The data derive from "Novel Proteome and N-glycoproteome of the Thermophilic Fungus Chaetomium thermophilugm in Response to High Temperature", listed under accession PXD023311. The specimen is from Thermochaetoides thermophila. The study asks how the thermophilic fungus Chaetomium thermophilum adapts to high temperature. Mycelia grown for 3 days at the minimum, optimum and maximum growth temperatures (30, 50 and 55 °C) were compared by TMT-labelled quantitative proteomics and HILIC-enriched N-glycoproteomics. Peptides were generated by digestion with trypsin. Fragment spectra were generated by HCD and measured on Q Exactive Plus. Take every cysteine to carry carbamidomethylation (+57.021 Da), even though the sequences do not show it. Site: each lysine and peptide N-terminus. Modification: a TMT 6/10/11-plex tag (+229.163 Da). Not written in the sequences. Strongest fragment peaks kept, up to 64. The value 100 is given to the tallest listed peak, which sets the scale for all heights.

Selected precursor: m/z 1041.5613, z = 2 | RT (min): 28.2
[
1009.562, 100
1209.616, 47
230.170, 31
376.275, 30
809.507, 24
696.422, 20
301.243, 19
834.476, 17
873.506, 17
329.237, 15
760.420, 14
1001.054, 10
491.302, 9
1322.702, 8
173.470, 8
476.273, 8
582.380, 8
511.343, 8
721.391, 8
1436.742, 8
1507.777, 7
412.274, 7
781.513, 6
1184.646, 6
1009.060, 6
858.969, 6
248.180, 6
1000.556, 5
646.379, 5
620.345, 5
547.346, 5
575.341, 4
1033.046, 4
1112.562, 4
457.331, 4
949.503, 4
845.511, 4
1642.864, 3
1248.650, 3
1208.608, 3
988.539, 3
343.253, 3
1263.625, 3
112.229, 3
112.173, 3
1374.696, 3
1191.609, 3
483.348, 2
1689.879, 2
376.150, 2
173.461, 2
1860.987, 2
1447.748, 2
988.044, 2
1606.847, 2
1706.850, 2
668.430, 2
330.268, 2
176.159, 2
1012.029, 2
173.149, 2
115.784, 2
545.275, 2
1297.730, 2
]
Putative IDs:
#1 VM[Oxidation]VANLPYDLTEDK: confident
Molecular formula: C87[13C]8H154N18[15N]2O29S; Bonds covered: 13 of 13; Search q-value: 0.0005; Protein: RRM domain-containing protein (CTHT_0034440, G0S6C7); Protein positions: 244-257; Protein's organism: Chaetomium thermophilum; Precursor neutral mass: 2081.108 Da; Order not shown by the fragments: none
Ions assigned: y1 = 376.275; y2 = 491.302; y3 = 620.345; y4 = 721.391; y5 = 834.476; y6 = 949.503; y7 = 1112.562; y8 = 1209.616; y9 = 1322.702; y10 = 1436.742; y11 = 1507.777; y12 = 1606.847; b1 = 329.237; b2 = 476.273; b3 = 575.341; b4 = 646.379; b5 = 760.420; b6 = 873.506; b9 = 1248.650; b13 = 1706.850; y8-H2O = 1191.609; y13-CH4SO = 1689.879; b2-CH4SO = 412.274; b3-CH4SO = 511.343; b4-CH4SO = 582.380; b5-CH4SO = 696.422; b6-CH4SO = 809.507; b9-CH4SO = 1184.646; b10-CH4SO = 1297.730; a1 = 301.243; a3 = 547.346; a6 = 845.511; precursor-CH4SO++ = 1009.562; precursor-NH3++ = 1033.046; int PYD = 376.150; intact tag = 230.170